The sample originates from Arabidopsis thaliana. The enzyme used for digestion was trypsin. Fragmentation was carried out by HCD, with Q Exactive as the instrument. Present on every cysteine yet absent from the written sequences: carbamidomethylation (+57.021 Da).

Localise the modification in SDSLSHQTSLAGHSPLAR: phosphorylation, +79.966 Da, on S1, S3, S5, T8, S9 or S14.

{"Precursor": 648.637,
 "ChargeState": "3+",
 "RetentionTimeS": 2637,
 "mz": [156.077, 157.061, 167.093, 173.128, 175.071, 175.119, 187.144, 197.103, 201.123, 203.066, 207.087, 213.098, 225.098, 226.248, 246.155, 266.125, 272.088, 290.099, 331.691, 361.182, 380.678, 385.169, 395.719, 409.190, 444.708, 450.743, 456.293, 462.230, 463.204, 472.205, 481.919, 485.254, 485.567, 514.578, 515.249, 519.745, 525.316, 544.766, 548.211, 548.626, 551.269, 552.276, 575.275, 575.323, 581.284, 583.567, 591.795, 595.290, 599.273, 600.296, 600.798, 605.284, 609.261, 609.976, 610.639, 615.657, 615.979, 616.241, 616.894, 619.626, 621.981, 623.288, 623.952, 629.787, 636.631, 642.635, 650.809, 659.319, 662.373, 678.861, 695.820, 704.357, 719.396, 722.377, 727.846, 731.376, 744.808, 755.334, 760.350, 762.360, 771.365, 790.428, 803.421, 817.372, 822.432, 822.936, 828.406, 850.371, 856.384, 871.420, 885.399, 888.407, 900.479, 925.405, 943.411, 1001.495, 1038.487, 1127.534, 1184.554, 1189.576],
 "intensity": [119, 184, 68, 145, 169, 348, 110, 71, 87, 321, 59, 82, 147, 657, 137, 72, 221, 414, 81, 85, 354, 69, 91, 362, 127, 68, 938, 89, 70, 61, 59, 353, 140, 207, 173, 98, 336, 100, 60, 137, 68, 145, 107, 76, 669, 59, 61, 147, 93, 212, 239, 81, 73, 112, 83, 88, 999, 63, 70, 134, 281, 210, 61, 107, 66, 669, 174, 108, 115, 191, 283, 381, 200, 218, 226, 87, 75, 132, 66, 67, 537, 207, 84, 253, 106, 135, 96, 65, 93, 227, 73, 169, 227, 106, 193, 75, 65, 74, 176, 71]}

It is on S14, making the peptide SDSLSHQTSLAGHS[+79.9663]PLAR. Putting the modification on S14 matches y6++ at 380.678, y7++ at 409.190 and y7+ at 817.372; putting it on S9 does not. It is S14, and not T8, that fits y6++ at 380.678, y7++ at 409.190 and y7+ at 817.372. On the basis of y6++ at 380.678, y7++ at 409.190 and y7+ at 817.372, the site that fits is S14, not S5.

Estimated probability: 99%
Explained peaks: 615.98: parent-H3PO4+++ | 456.29: y4+ | 642.64: parent-H2O+++ | 581.28: y16+++ | 771.37: y14++ | 290.10: b3+ | 409.19: y7++ | 380.68: y6++ | 175.12: y1+ | 525.32: y5-H3PO4+ | 203.07: b2+ | 695.82: b14-H3PO4++ | 817.37: y7+ | 871.42: y16++ | 727.85: y13++ | 272.09: b3-H2O+ | 722.38: y14-H3PO4++ | 623.29: y5+ | 790.43: y8-H3PO4+ | 719.40: y7-H3PO4+ | 943.41: b9+ | 678.86: y13-H3PO4++ | 1184.55: b12+ | 650.81: y12-NH3++ | 888.41: y8+ | 175.07: a2+ | 225.10: internal SH | 595.29: y11++ | 552.28: y15+++ | 173.13: internal SL-CO | 246.16: y2+ | 822.94: y16-H3PO4++ iso1 | 619.63: y17+++ | 755.33: b7+ | 444.71: y8++ | 662.37: y6-H3PO4+ | 659.32: y12++ | 822.43: y16-H3PO4++ | 925.41: b9-H2O+ | 544.77: y10++ | 519.75: b10-H2O++ | 856.38: b8+ | 395.72: y8-H3PO4++ | 201.12: internal SL | 605.28: y5-H2O+ | 331.69: y6-H3PO4++ | 744.81: b14++ | 1001.50: y9+ | 1127.53: b11+ | 885.40: b17++ | 609.26: b6-H2O+ | 266.13: internal HQ | 197.10: internal SH-CO | 1189.58: y11+ | 463.20: b9-H2O++ | 385.17: b4-H2O+ | 762.36: y14-H2O++ | 760.35: y6+ | 1038.49: b10-H2O+ | 472.21: b9++ | 207.09: internal SH-H2O